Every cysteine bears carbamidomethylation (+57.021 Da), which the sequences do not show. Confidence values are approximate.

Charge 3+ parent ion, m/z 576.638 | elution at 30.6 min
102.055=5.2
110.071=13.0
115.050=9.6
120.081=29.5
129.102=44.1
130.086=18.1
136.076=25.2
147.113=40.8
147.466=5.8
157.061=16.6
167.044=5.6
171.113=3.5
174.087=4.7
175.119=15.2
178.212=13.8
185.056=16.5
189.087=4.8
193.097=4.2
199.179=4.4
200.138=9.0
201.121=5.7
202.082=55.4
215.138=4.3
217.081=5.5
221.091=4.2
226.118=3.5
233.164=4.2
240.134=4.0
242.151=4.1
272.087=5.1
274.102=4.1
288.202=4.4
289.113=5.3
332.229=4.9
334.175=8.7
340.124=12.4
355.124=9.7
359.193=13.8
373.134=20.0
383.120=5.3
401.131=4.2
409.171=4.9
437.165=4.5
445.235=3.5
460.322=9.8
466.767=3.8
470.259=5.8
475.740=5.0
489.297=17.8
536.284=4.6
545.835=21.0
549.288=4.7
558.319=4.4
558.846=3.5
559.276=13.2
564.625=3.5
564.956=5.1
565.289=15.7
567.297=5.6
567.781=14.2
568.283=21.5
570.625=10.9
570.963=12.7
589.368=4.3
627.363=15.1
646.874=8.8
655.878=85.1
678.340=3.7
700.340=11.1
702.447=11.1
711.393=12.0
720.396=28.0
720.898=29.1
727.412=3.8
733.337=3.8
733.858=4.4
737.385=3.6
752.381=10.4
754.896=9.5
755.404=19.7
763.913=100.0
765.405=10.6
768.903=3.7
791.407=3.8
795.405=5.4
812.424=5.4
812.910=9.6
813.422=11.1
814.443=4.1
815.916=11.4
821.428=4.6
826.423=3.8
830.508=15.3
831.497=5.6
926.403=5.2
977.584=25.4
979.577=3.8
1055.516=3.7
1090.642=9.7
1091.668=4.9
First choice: SNSEGYLFQLEKGKK
Assignment confidence: 99%
PTMs: none
Elemental formula: C77H122N20O25
Bond coverage: 12 of 14
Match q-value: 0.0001
Precursor neutral mass: 1726.892 Da
Residues whose order the peaks leave open: S1-N2, G13-K14
Identified fragments: immonium E at 102.055, immonium F at 120.081, y1-H2O at 129.102, y1-NH3 at 130.086, immonium Y at 136.076, y1 at 147.113, a2 at 174.087, b2-NH3 at 185.056, SE-CO internal at 189.087, GY-CO internal at 193.097, b2 at 202.082, SE internal at 217.081, GY internal at 221.091, QL internal at 242.151, b3-NH3 at 272.087, SEG internal at 274.102, b3 at 289.113, y3 at 332.229, GYL internal at 334.175, b4-NH3 at 401.131, SEGY internal at 437.165, y4 at 460.322, y8++ at 489.297, y9++ at 545.835, prec-H2O+++ at 570.625, prec-NH3+++ at 570.963, y5 at 589.368, y10++ at 627.363, y11-H2O++ at 646.874, y11++ at 655.878, y6 at 702.447, y12-H2O++ at 711.393, y12++ at 720.396, y12++ isotope at 720.898, y13-H2O++ at 754.896, y13-NH3++ at 755.404, y13++ at 763.913, b14++ at 791.407, y14-NH3++ at 812.424, y7 at 830.508, y8 at 977.584

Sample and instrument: Measured on Orbitrap Fusion ETD (HCD). Origin: chemical peptide synthesis.